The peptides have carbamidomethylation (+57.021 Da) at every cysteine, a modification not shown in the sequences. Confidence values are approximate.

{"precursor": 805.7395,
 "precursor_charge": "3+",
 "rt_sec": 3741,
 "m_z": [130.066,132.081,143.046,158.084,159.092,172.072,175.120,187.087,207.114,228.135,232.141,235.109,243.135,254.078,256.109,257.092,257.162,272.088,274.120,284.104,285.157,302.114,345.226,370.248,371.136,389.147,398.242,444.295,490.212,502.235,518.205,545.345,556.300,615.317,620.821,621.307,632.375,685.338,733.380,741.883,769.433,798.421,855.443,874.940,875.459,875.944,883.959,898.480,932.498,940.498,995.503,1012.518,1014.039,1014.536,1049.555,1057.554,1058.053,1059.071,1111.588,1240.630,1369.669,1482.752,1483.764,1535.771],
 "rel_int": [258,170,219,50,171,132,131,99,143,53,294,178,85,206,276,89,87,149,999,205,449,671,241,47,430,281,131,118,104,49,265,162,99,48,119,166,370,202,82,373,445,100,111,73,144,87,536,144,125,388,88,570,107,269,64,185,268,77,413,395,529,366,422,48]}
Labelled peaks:
immonium W: 159.092
internal-GN: 172.072
y1: 175.120
internal-SF-CO: 207.114
internal-NI: 228.135
y2: 232.141
internal-SF: 235.109
internal-LE: 243.135
a2: 274.120
b2-H2O: 284.104
internal-LGN: 285.157
b2: 302.114
y3: 345.226
b3-H2O: 371.136
b3: 389.147
internal-LGNI: 398.242
y4: 444.295
b4-H2O: 518.205
y5: 545.345
y10++: 556.300
y11++: 620.821
y6: 632.375
y12++: 685.338
y13-NH3++: 733.380
y13++: 741.883
y7: 769.433
y14++: 798.421
y15++: 855.443
y16-H2O++: 874.940
y16++: 883.959
y8: 898.480
y17++: 940.498
y9-NH3: 995.503
y9: 1012.518
y18++: 1014.039
y19++: 1057.554
y19++ iso1: 1058.053
y10: 1111.588
y11: 1240.630
y12: 1369.669
y13: 1482.752
y13 iso1: 1483.764
Candidate sequences:
  DWSFLGNILEEVNEHSTVIGR: near certain, 99%
Modifications: none
Chemical formula: C107H163N29O35
Monoisotopic mass: 2414.1866 Da
Mass error: +4.2 ppm
Cleavages seen: 19 of 20
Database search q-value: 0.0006
Protein: Gap junction alpha-8 protein (GJA8, P48165)
Residues: 3-23
Organism: Homo sapiens
Observed mass: 2414.197 Da
Cleavage: one end was not made by the enzyme
Order not shown by the fragments: D1-W2

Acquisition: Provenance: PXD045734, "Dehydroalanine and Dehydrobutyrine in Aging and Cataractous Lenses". The sample comes from Homo sapiens. Proteolytic enzyme: trypsin. Data were collected with HCD fragmentation on Q Exactive.